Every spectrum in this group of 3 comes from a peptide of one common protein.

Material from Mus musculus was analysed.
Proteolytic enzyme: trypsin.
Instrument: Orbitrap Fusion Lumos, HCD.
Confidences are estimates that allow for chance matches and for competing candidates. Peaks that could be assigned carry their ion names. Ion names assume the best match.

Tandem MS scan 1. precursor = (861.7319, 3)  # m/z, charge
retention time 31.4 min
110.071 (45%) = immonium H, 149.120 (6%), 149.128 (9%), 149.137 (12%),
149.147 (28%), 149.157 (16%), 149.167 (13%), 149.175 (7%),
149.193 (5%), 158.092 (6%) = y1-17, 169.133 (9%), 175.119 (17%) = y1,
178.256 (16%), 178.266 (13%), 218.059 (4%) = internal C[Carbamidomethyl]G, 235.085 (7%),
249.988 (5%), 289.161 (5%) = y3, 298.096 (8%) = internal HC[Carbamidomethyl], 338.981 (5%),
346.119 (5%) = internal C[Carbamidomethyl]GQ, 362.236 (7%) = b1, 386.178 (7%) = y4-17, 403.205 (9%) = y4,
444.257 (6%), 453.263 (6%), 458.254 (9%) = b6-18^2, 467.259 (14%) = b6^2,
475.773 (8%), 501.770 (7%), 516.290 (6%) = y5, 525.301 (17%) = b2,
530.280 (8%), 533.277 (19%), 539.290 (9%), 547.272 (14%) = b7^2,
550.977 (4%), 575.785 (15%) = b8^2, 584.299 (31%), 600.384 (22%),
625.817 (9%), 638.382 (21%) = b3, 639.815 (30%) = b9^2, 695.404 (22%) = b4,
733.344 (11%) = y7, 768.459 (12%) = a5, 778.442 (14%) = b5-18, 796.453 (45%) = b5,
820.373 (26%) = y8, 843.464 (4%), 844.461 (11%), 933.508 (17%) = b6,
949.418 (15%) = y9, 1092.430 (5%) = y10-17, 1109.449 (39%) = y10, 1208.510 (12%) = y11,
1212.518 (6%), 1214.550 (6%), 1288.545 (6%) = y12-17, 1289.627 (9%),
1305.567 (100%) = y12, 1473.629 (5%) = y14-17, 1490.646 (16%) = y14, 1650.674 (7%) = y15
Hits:
* [TMTpro]-GYIGTHC[Carbamidomethyl]GQPVC[Carbamidomethyl]ESGC[Carbamidomethyl]LNGGR, probability 99%

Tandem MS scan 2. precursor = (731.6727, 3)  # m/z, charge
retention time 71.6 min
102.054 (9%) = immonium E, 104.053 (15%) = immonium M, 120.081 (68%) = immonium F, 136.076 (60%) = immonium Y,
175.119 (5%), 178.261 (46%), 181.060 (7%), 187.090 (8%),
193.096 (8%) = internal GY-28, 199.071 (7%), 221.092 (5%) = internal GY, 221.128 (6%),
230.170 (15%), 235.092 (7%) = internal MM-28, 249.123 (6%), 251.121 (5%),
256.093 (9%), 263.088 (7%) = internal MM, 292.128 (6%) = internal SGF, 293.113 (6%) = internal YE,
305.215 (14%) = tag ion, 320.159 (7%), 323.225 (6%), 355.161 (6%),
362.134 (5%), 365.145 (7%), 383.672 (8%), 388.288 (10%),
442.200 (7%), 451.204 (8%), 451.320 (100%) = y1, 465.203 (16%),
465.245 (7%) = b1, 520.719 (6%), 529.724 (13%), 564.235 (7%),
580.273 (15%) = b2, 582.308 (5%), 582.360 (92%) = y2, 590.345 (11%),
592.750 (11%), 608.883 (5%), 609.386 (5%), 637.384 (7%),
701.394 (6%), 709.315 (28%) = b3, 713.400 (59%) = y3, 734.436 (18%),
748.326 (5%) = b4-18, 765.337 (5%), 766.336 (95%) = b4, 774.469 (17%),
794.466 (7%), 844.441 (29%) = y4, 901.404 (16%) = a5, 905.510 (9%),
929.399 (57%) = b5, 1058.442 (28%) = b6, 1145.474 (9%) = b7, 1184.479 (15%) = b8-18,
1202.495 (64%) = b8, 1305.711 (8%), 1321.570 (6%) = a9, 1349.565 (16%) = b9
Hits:
* [TMTpro]-C[Carbamidomethyl]DEGYESGFMMMK[TMTpro], probability 99%

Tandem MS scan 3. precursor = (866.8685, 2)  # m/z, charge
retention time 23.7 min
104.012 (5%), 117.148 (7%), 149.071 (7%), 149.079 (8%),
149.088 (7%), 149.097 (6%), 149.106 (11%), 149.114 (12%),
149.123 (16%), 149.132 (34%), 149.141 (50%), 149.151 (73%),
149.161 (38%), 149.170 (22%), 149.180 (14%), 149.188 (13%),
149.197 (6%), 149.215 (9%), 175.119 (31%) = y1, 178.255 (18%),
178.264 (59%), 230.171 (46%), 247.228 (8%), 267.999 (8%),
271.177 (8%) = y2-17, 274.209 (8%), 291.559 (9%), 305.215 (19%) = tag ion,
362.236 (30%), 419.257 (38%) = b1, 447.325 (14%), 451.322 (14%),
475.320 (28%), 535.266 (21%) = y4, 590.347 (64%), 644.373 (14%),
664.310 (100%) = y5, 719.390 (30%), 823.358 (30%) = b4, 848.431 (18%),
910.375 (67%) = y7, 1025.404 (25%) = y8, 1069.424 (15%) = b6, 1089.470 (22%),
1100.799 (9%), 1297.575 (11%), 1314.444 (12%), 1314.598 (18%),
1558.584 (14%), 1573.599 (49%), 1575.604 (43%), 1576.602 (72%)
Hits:
* [TMTpro]-NC[Carbamidomethyl]EDMDEC[Carbamidomethyl]SIR, probability 99%

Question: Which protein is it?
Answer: Fibrillin-1 (Fbn1, Q61554).